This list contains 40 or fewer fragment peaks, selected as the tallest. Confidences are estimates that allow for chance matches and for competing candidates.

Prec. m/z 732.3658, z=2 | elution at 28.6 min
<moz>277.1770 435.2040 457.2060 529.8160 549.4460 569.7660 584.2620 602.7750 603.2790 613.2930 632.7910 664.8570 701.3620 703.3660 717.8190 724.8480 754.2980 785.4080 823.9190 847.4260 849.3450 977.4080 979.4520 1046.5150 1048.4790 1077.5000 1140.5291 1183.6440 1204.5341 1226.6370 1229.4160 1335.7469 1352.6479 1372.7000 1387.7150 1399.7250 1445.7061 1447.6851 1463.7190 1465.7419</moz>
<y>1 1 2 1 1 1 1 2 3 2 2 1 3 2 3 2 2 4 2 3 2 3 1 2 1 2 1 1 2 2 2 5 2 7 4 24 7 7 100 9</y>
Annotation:
| m/z | ion |
|---|---|
| 602.7750 | b10^2 |
| 849.3450 | b7 |
| 977.4080 | b8 |
| 1204.5341 | b10 |
Sequence: M[+15.9949]M[+15.9949]RPVSDQVQIK (prob. 90%)
Chemical formula: C60H106N18O20S2
Precursor error: -6.9 ppm
Source protein: PAT complex subunit CCDC47 (CCDC47, Q96A33)
Organism: Homo sapiens

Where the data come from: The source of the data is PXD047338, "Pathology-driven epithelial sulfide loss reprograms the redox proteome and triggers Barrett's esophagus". Sample: Homo sapiens. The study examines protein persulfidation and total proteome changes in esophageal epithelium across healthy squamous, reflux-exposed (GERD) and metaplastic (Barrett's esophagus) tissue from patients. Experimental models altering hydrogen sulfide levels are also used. The sample: material: esophageal biopsy. Peptides were generated by digestion with trypsin. Instrument: timsTOF Pro 2.